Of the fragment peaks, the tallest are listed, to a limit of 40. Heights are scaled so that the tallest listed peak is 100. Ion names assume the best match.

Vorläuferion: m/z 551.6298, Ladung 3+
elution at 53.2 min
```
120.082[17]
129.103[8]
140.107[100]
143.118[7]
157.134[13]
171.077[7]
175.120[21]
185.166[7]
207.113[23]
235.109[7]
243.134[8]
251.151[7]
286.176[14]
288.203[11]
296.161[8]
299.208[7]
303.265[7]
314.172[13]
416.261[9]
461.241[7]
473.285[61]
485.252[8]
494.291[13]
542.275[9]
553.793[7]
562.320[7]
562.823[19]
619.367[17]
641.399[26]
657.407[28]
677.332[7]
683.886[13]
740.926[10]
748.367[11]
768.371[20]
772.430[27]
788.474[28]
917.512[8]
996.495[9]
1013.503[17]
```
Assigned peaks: 175.120 is y1 +R, 288.203 is y2 +L, 416.261 is y3 +Q, 473.285 is y4 +G, 657.407 is y5 +K[+56.0262], 772.430 is y6 +D, 235.109 is b2 +SF, 485.252 is b4 +LH, 542.275 is b5 +G, 768.371 is b7 +PE, 207.113 is a2, 120.082 is immonium F
Best candidate: SFLHGPELDK[+56.0262]GQLR - 90%
PTMs: propionylation on K10; Error: -0.4 ppm; Intensity explained: 37%; Protein: CD70 antigen (CD70, P32970); Measured neutral mass: 1651.868 Da

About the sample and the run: Origin (species): Homo sapiens. Experimental condition: strain: U2OS; material: cells (histone gel bands from total extract). Digest: trypsin. The measurements used Q Exactive HF as the mass spectrometer and HCD for fragmentation.